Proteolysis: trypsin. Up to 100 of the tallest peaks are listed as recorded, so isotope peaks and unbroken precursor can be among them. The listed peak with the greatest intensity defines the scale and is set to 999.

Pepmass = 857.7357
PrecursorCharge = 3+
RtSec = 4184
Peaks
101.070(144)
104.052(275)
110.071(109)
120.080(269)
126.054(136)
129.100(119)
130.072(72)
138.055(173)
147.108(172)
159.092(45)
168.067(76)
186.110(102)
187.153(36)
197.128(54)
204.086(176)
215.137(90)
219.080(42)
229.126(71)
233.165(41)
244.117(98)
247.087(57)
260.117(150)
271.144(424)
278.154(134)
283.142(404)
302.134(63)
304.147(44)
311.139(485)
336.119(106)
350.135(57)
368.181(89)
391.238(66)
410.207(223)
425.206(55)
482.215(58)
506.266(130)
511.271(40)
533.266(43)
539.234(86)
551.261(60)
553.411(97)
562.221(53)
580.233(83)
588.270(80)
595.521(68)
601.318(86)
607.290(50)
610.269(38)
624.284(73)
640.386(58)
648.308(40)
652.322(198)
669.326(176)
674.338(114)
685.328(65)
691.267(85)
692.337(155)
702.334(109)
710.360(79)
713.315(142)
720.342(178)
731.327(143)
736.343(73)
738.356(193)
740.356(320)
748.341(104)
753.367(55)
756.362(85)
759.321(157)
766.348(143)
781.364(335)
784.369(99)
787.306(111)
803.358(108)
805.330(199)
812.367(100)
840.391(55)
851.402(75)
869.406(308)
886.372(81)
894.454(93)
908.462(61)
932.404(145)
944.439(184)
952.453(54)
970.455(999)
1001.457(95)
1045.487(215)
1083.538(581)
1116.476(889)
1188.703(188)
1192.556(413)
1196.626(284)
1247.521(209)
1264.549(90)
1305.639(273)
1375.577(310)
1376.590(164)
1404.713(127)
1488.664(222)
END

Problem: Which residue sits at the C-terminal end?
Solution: Lysine, K.

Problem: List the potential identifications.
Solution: MVHNGIEYGDMQLITEAYDIMK (firm, 99%)

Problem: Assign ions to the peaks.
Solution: y2 +MK (278.154); y3 +I (391.238); y4 +D (506.266); y5 +Y (669.326); y6 +A (740.356); y7 +E (869.406); y8 +T (970.455); y9 +I (1083.538); y10 +L (1196.626); y18 2+ (1045.487); b3 +MVH (368.181); b4 +N (482.215); b5 +G (539.234); b6 +I (652.322); b7 +E (781.364); b8 +Y (944.439); b9 +G (1001.457); b10 +D (1116.476); b11 +M (1247.521); b12 +Q (1375.577); b13 +L (1488.664); y7-H2O (851.402); y8-H2O (952.453); y9-H2O 2+ (533.266); a7 (753.367); int IT-H2O (197.128); int IT (215.137); int TEA (302.134); int YGD (336.119); int EYG (350.135); immonium Q (101.070); immonium M (104.052); immonium H (110.071); b12 iso1 (1376.590)

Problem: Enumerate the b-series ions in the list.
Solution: b3, b4, b5, b6, b7, b8, b9, b10, b11, b12 and b13.

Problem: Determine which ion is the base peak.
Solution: It is y8 at m/z 970.455: the last 8 residues (TEAYDIMK), charge 1+.